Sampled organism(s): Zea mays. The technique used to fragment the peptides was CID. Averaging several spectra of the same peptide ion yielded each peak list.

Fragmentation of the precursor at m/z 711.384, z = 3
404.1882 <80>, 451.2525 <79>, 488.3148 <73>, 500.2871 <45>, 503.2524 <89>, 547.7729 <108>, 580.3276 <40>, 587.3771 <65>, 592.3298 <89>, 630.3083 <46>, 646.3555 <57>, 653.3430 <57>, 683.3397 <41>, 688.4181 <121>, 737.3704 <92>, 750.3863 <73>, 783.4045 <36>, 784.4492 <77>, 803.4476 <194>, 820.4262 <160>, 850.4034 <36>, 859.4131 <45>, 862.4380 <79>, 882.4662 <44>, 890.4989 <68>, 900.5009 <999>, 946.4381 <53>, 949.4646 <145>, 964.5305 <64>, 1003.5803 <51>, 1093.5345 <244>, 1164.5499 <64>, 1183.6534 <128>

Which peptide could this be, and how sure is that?
FQQVFVAEPSVPDTVSILR [99%]

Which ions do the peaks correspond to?
y4 = 488.3148, y5 = 587.3771, y6 = 688.4181, y7 = 803.4476, y8 = 900.5009, y9^2 = 500.2871, y11 = 1183.6534, y11^2 = 592.3298, b3 = 404.1882, b4 = 503.2524, b7 = 820.4262, b8 = 949.4646

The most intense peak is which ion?
Peak at m/z 900.5009, assigned y8: the last 8 residues (PDTVSILR), charge 1+.

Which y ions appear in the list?
y4, y5, y6, y7, y8, y9 and y11.